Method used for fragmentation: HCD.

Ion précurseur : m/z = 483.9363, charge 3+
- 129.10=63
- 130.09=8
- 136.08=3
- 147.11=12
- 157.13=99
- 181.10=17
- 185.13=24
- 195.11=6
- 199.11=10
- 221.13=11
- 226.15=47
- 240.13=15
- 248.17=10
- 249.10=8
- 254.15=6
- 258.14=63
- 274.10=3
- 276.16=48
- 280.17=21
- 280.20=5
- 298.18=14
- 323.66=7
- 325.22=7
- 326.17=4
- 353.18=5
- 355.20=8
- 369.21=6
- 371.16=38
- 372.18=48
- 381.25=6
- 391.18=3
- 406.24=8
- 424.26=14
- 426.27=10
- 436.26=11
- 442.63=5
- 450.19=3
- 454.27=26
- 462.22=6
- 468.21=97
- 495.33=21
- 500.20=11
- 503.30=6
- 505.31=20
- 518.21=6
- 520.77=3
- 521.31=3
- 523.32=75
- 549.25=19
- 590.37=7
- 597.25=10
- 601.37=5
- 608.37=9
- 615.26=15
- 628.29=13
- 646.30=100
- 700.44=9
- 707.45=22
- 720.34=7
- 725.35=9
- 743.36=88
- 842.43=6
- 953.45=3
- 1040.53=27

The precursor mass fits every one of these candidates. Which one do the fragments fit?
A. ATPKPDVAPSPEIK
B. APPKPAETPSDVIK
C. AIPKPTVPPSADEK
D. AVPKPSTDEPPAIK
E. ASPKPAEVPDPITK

Chosen: C (AIPKPTVPPSADEK). Matching the b and y ions to the spectrum gives 2 for A, 1 for B, 15 for C, 1 for D and 1 for E.

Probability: 99%
Labelled peaks:
129.10 y1-H2O
130.09 y1-NH3
147.11 y1
157.13 a2
181.10 int(PT-H2O)
185.13 b2
195.11 int(PP)
199.11 int(PT)
226.15 int(PK)
258.14 y2-H2O
274.10 int(SAD)
276.16 y2
280.17 int(PTV-H2O)
298.18 int(PTV)
323.66 y6(2+)
353.18 int(PPSA)
371.16 int(PSAD)
372.18 y7(2+)
391.18 y3
424.26 int(PKPT)
426.27 int(KPTV)
462.22 y4
468.21 int(PPSAD)
500.20 int(PSADE)
520.77 y10(2+)
521.31 b11-H2O(2+)
523.32 int(PKPTV)
549.25 y5
590.37 b6-H2O
597.25 int(PPSADE)
608.37 b6
628.29 y6-H2O
646.30 y6
707.45 b7
725.35 y7-H2O
743.36 y7
842.43 y8
1040.53 y10